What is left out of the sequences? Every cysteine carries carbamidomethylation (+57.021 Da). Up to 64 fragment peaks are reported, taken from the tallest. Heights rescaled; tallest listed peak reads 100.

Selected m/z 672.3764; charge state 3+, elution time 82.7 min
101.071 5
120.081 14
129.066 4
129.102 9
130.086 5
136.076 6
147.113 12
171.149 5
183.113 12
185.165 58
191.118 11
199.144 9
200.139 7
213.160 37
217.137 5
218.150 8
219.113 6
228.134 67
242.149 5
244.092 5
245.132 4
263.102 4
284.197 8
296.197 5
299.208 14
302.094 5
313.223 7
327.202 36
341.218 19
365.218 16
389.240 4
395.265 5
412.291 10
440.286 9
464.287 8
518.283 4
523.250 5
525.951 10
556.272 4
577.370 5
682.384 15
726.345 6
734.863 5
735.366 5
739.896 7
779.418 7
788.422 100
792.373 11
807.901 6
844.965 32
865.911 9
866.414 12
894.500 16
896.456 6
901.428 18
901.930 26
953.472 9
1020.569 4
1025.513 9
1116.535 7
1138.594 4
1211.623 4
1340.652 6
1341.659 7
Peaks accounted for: [(147.113, "y1"), (218.150, "y2"), (365.218, "y3"), (183.113, "y3^2+"), (464.287, "y4"), (577.370, "y5"), (1020.569, "y9"), (682.384, "y13^2+"), (739.896, "y14^2+"), (788.422, "y15^2+"), (844.965, "y16^2+"), (894.500, "y17^2+"), (129.066, "b2"), (228.134, "b3"), (327.202, "b4"), (440.286, "b5"), (129.102, "y1-H2O"), (130.086, "y1-NH3"), (779.418, "y15-H2O^2+"), (101.071, "a2"), (200.139, "a3"), (299.208, "a4"), (412.291, "a5"), (171.149, "int(VV-CO)"), (185.165, "int(VL-CO)"), (191.118, "int(FA-CO)"), (199.144, "int(VV)"), (213.160, "int(VL)"), (219.113, "int(FA)"), (244.092, "int(DQ)"), (556.272, "int(PN(+0.98)GTGK)"), (120.081, "immonium F")]
Match: GAVVLPN(+0.98)GTGKDQTVIVFAK
Confidence: 0.98
Theoretical neutral mass: 2014.1099 Da
Mass error: -1.2 ppm
Explained intensity: 69%
Bonds covered: 12 of 19
Source protein: Large ribosomal subunit protein uL1 (rplA, A0A3S6QSG1)
Species: Liquorilactobacillus hordei
Observed mass: 2014.107 Da
Order not shown by the fragments: G1-A2, G8-K11, D12-V15

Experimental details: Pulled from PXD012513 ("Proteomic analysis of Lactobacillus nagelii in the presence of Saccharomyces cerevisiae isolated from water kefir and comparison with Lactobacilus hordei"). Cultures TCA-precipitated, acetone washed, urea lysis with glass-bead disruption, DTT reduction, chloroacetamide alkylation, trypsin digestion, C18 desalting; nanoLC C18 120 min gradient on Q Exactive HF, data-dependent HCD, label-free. Conditions of this sample: organism: Liquorilactobacillus hordei; strain: TMW 1.1822; material: whole culture cells; treatment: none (single culture); time: 10 hour; medium: water kefir medium. Proteins were digested with trypsin. Spectra were acquired by HCD fragmentation; the instrument was Q Exactive HF.